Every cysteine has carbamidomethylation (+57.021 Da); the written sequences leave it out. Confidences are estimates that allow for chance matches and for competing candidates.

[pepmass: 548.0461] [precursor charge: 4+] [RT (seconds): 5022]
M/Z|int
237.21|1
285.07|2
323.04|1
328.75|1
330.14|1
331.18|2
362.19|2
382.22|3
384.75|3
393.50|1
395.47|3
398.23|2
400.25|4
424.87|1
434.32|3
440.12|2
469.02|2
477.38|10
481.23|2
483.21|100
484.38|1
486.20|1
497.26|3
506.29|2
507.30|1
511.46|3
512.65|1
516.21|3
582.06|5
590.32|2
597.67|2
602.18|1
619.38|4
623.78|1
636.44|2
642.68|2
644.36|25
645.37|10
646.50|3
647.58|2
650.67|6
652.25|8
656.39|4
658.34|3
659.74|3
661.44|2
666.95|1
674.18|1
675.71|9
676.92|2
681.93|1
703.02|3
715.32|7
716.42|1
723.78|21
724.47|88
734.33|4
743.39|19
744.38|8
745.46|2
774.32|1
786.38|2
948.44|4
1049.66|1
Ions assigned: y2+ +HE 285.07; y3+ +L 398.23; y5+ +FI 658.34; y13++ 723.78; y13+++ 483.21; b3+ +HVY 400.25; b4+ +P 497.26; b5+ +F 644.36; b6+ +V 743.39; b3-H2O+ 382.22; y12++ or b18-H2O+++ 675.71; b5+ 13C 645.37; b6+ 13C 744.38
Sequence: HVYPFVPGGKALHQFILHE
P(correct): 0.99
Molecular formula: C106H153N27O24 | Backbone bonds with an ion: 7 of 18 | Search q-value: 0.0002 | From protein: Acetolactate synthase, mitochondrial (ilv1, P36620) | Residues: 648-666 | Observed mass: 2188.155 Da | Stretches of unproven order: H1-Y3, P7-Q14, F15-I16, H18-E19

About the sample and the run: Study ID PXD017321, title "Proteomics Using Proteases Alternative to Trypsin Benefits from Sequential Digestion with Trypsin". Sample species: Schizosaccharomyces pombe OY26. Sample conditions: strain: oy26; material: whole cell lysate; extract: in-gel digest with GluC. Peptides were generated by digestion with Glu-C. Acquired on LTQ Orbitrap Elite with CID. Fragment tolerance: 0.5 m/z.